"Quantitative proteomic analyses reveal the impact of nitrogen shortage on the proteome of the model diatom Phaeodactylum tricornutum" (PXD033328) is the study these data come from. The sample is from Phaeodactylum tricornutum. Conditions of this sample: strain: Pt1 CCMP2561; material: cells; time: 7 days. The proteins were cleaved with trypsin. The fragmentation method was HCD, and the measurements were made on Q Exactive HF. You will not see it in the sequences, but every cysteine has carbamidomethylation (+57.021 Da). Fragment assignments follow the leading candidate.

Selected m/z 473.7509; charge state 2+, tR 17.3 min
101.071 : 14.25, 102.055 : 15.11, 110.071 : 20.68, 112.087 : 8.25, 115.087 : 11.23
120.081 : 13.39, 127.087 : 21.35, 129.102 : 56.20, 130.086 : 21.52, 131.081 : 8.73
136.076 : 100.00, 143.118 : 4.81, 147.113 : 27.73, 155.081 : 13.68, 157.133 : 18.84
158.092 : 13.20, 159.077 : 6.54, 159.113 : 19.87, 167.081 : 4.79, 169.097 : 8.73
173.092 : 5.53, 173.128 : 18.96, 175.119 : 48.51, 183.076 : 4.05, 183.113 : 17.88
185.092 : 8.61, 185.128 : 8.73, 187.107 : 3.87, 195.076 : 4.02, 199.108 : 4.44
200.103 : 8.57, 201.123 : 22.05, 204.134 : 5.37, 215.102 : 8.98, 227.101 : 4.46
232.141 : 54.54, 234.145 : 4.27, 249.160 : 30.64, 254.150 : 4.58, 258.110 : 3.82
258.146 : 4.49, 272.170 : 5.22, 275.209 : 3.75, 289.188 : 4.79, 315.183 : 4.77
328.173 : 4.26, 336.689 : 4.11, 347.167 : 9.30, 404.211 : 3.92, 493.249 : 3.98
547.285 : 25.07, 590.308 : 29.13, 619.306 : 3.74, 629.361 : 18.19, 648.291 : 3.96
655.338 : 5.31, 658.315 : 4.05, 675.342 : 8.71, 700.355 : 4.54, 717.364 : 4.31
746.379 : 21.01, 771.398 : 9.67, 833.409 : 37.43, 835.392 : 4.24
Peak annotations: 101.071 [imm. Q] | 112.087 [imm. R-NH3] | 158.092 [y1-NH3] | 173.128 [a2] | 175.119 [y1] | 183.113 [b2-H2O] | 201.123 [b2] | 232.141 [y2] | 254.150 [b3-H2O] | 347.167 [y3] | 547.285 [y5] | 658.315 [y6-NH3] | 675.342 [y6] | 746.379 [y7] | 833.409 [y8]
Best candidate: ISAQSIDGR
Match confidence: almost certain, 99%
Molecular formula: C38H67N13O15; Monoisotopic mass: 945.4880 Da; Precursor error: -0.8 ppm; Explained intensity: 34%; Cleavages seen: 7 of 8; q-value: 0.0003; Protein's organism: Phaeodactylum tricornutum; Observed mass: 945.487 Da